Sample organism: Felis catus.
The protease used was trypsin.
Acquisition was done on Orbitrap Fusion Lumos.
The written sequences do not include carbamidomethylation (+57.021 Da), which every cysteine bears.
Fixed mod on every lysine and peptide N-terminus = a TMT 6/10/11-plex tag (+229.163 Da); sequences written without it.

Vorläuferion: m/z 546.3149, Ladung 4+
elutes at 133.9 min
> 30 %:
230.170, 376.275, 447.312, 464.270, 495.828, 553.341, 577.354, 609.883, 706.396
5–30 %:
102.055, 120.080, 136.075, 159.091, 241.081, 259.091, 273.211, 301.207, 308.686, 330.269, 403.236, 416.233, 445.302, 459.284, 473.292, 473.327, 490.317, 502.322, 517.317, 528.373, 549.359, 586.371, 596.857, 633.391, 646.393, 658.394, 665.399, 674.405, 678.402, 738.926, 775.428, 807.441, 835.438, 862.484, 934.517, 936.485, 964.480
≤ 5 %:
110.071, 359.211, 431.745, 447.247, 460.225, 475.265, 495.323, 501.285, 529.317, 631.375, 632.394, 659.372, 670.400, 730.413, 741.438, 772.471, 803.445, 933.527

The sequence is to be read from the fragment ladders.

The precursor's neutral mass is 2181.230 Da, given m/z 546.3149 and charge 4+.

y ions: C-terminus first, starting mass water plus a proton (19.018):
y1 376.275: +357.257 = K(+229.16)
y2 447.312: +71.037 = A
y3 633.391: +186.079 = W
Whole peptide (MH+) minus the last y ion: 1548.85 = an unread stretch

b series, read from the N-terminus, beginning at a proton (1.007):
b1 301.207: +300.200 = A with the terminal +229.16
b2 464.270: +163.063 = Y
b3 577.354: +113.084 = L/I
b4 706.396: +129.042 = E
b5 835.438: +129.042 = E
b6 964.480: +129.042 = E

From b 964.480, y 633.391 and the neutral mass: 585.37 = an unread stretch

That gives AYLEEE<gap 585.37>WAK; these steps do not settle the rest. Leu and Ile weigh the same, so both are written L.

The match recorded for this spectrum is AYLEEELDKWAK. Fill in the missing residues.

The gap of 585.37 is LDK(tmt), calculated 585.369.
The peptide's calculated mass is 2181.229 Da.

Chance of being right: 99%
Assigned peaks: 376.28 -> y(1), 230.17 -> whole tag, 553.34 -> y(5)++, 609.88 -> y(6)++, 464.27 -> b(2), 447.31 -> y(2), 706.40 -> b(4), 495.83 -> y(4)++, 577.35 -> b(3), 835.44 -> b(5), 964.48 -> b(6), 674.41 -> y(7)++, 633.39 -> y(3), 102.06 -> imm(E), 159.09 -> imm(W), 775.43 -> b(9)++, 738.93 -> y(8)++, 301.21 -> b(1), 473.29 -> internal DK, 259.09 -> internal EE, 241.08 -> internal EE-H2O, 665.40 -> y(7)-H2O++, 308.69 -> y(3)-NH3++, 136.08 -> imm(Y), 549.36 -> a(3), 678.40 -> a(4), 936.49 -> a(6), 273.21 -> a(1), 586.37 -> internal LDK, 807.44 -> a(5), 730.41 -> y(8)-NH3++, 659.37 -> internal DKW, 803.45 -> y(9)++